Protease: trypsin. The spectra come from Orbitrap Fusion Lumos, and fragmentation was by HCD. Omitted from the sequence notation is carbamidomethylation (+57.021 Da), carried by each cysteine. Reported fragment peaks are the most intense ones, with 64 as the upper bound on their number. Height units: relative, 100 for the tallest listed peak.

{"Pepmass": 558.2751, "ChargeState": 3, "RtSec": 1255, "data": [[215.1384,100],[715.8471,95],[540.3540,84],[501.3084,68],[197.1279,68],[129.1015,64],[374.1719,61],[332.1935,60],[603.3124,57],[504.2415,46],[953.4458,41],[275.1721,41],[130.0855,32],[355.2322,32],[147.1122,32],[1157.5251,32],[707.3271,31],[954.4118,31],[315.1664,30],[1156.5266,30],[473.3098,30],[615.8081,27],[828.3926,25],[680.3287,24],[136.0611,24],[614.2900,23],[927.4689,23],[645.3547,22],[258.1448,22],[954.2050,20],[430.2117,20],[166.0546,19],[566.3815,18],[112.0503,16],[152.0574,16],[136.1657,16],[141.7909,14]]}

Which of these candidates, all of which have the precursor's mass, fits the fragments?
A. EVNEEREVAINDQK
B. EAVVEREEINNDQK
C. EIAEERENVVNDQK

Candidate C: EIAEERENVVNDQK.

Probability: 0.99
Labelled peaks: {"a2": 215.1384, "y12++": 715.8471, "y1-H2O": 129.1015, "y5": 603.3124, "y4": 504.2415, "y2": 275.1721, "y1-NH3": 130.0855, "y1": 147.1122, "y12-NH3++": 707.3271, "b8-NH3": 954.4118, "y10++": 615.8081, "y11++": 680.3287, "y2-NH3": 258.1448}